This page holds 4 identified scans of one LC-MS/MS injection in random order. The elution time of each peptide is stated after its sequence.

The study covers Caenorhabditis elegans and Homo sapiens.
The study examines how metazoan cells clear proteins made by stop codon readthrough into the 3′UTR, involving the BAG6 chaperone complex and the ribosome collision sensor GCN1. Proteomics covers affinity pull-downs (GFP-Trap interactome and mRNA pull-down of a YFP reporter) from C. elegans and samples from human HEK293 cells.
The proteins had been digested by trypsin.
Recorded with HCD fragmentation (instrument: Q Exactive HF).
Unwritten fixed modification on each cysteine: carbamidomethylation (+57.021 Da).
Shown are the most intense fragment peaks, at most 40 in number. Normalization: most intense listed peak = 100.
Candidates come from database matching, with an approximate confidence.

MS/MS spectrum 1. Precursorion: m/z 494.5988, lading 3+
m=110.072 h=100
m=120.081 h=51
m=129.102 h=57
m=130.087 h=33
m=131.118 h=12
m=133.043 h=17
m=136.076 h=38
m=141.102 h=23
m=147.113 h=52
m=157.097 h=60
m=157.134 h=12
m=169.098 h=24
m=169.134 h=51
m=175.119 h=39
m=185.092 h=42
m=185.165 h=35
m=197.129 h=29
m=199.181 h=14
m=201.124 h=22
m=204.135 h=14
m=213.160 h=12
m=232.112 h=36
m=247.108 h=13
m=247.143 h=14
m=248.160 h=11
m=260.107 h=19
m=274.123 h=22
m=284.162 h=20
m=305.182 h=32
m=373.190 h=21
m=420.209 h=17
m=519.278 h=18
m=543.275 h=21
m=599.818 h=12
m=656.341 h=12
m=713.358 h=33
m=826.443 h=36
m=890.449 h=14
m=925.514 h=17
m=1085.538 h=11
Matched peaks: 147.113 [y1 +K]; 204.135 [y2 +G]; 305.182 [y3 +T]; 420.209 [y4 +D]; 519.278 [y5 +V]; 713.358 [y7 +GH]; 925.514 [y9 +VL]; 1085.538 [y10 +C]; 543.275 [y10^2+]; 599.818 [y11^2+ +I]; 185.092 [b2 +SP]; 284.162 [b3 +V]; 656.341 [b6 +ICV]; 826.443 [b8 +LG]; 129.102 [y1-H2O]; 130.087 [y1-NH3]; 157.097 [a2]; 169.134 [internal PV-CO]; 185.165 [internal VI-CO]; 197.129 [internal PV]; 213.160 [internal VI]; 232.112 [internal CV-CO]; 260.107 [internal CV]; 274.123 [internal IC]; 373.190 [internal VIC]; 110.072 [immonium H]; 133.043 [immonium C(cam)]
Best candidate: SPVICVLGHVDTGK
Match confidence: 0.99
Alternatives: none found
RT: 93.9 min

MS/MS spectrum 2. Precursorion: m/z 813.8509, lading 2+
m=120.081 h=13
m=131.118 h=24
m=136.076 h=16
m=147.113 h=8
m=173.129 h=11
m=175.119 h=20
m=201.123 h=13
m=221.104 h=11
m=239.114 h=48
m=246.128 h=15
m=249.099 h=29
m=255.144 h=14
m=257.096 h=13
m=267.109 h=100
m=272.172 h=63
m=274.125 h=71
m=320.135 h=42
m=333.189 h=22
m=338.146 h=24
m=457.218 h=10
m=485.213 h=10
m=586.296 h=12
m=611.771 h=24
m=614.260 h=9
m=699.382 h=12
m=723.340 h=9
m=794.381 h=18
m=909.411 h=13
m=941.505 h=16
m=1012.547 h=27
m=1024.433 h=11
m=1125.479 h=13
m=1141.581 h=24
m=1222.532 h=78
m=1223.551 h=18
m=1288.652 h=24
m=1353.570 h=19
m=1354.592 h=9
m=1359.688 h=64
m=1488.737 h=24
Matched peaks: 175.119 [y1 +R]; 333.189 [y3 +AS]; 723.340 [y6 +QFD]; 794.381 [y7 +A]; 909.411 [y8 +D]; 1024.433 [y9 +D]; 1125.479 [y10 +T]; 1222.532 [y11 +P]; 611.771 [y11^2+]; 1353.570 [y12 +M]; 274.125 [b2 +IC]; 246.128 [a2]; 120.081 [immonium F]
Best candidate: ICMPTDDAQFDASR
Match confidence: 0.99
Alternatives: none found
Probable co-eluting peptide: HEAFEAEIIANEPR (2+, m/z 813.40): 267.109 [b2]; 272.172 [y2]; 338.146 [b3]; 485.213 [b4]; 586.296 [y5]; 614.260 [b5]; 699.382 [y6]; 941.505 [y8]; 1012.547 [y9]; 1141.581 [y10]; 1288.652 [y11]; 1359.688 [y12]; 1488.737 [y13]
RT: 90.3 min

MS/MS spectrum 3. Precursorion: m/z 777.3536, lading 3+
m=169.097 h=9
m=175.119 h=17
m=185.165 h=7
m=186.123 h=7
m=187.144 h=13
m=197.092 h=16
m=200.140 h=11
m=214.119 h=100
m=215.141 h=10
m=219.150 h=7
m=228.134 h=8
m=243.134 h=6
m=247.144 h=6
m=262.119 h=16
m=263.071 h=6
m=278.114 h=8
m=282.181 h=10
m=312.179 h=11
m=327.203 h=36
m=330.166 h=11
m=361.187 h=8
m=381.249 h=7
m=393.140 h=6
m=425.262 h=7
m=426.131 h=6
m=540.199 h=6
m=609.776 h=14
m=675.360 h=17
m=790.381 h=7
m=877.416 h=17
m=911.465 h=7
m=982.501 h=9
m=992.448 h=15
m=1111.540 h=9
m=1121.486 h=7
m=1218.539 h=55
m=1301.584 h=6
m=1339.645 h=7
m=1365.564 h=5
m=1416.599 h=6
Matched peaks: 175.119 [y1 +R]; 312.179 [y2 +H]; 425.262 [y3 +L]; 675.360 [y5 +SY]; 790.381 [y6 +D]; 877.416 [y7 +S]; 992.448 [y8 +D]; 1121.486 [y9 +E]; 1218.539 [y10 +P]; 609.776 [y10^2+]; 1365.564 [y11 +M[Oxidation]]; 214.119 [b2 +VN]; 327.203 [b3 +I]; 1301.584 [y11-CH4SO]; 1416.599 [y12-CH4SO]; 197.092 [b2-NH3]; 186.123 [a2]; 200.140 [internal NI-CO]; 219.150 [internal VF-CO]; 228.134 [internal NI]; 247.144 [internal VF]; 262.119 [internal FN]; 263.071 [internal DM[Oxidation]]; 278.114 [internal NY]; 361.187 [internal VFN]; 393.140 [internal NYD]; 426.131 [internal YDM[Oxidation]]
Best candidate: VNIVFNYDM[Oxidation]PEDSDSYLHR
Match confidence: 0.99
Alternatives: none found
RT: 118.7 min

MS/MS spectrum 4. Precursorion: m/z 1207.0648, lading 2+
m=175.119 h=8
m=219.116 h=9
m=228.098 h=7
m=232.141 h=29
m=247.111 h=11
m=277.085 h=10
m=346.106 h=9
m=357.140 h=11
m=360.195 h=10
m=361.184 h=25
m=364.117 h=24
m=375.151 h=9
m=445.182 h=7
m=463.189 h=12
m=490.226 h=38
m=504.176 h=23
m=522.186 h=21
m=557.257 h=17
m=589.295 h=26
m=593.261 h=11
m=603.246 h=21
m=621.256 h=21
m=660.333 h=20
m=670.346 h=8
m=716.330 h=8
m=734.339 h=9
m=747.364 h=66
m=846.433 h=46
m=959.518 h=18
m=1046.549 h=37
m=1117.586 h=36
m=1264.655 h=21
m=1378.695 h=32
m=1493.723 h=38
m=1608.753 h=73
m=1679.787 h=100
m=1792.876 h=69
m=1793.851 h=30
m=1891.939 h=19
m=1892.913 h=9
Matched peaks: 175.119 [y1 +R]; 232.141 [y2 +G]; 361.184 [y3 +E]; 490.226 [y4 +E]; 589.295 [y5 +V]; 660.333 [y6 +A]; 747.364 [y7 +S]; 846.433 [y8 +V]; 959.518 [y9 +I]; 1046.549 [y10 +S]; 1117.586 [y11 +A]; 1264.655 [y12 +F]; 1378.695 [y13 +N]; 1493.723 [y14 +D]; 1608.753 [y15 +D]; 1679.787 [y16 +A]; 1792.876 [y17 +L]; 1891.939 [y18 +V]; 375.151 [b4]; 522.186 [b5 +M[Oxidation]]; 621.256 [b6 +V]; 734.339 [b7 +L]; 228.098 [b3-H2O]; 357.140 [b4-H2O]; 504.176 [b5-H2O]; 557.257 [b6-CH4SO]; 603.246 [b6-H2O]; 670.346 [b7-CH4SO]; 716.330 [b7-H2O]; 593.261 [a6]; 219.116 [internal M[Oxidation]V-CO]; 247.111 [internal M[Oxidation]V]; 277.085 [internal EM[Oxidation]]; 346.106 [internal SEM[Oxidation]-H2O]; 360.195 [internal M[Oxidation]VL]; 364.117 [internal SEM[Oxidation]]; 463.189 [internal SEM[Oxidation]V]
Best candidate: SASEM[Oxidation]VLADDNFASIVSAVEEGR
Match confidence: 0.99
Alternatives: none found
RT: 142.8 min